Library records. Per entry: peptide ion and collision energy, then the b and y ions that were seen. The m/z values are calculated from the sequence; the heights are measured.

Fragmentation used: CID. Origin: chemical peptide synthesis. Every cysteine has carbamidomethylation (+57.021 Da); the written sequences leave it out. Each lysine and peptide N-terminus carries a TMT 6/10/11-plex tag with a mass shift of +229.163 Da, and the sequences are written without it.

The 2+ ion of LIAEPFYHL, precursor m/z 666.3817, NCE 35
269.161;190 y2
343.254;40 b1
432.224;70 y3
456.338;50 b2
527.375;60 b3
579.293;20 y4
600.834;609 b8^2
656.418;420 b4
676.345;180 y5
753.471;20 b5
876.425;30 y7
900.539;420 b6
989.509;40 y8
1063.603;999 b7

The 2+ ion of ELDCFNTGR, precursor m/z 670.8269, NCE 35
333.188;10 y3
359.213;130 b1
447.231;20 y4
472.297;80 b2
587.324;979 b3
594.299;40 y5
747.354;100 b4
754.330;999 y6
869.357;120 y7
894.423;120 b5
982.441;160 y8
1008.466;120 b6
1109.513;50 b7
1166.535;80 b8

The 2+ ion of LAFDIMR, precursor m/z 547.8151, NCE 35
175.119;90 y1
306.159;10 y2
343.254;80 b1
414.291;70 b2
419.243;929 y3
534.270;20 y4
561.360;30 b3
676.387;999 b4
681.339;40 y5
752.376;130 y6
789.471;200 b5
920.511;130 b6

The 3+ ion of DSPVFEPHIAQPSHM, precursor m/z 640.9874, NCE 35
236.105;20 y4^2
287.117;120 y2
345.197;40 b1
374.149;20 y3
432.229;50 b2
460.724;80 y8^2
471.202;280 y4
509.250;440 y9^2
569.790;360 b8^2
573.772;20 y10^2
599.261;30 y5
626.332;270 b9^2
628.350;260 b4
661.851;270 b10^2
670.298;390 y6
725.880;819 b11^2
745.366;10 y13^2
774.406;40 b12^2
775.419;180 b5
783.382;280 y7
788.882;40 y14^2
817.922;410 b13^2
886.452;70 b14^2
904.461;999 b6
920.441;60 y8
1001.514;30 b7
1017.493;120 y9
1138.573;10 b8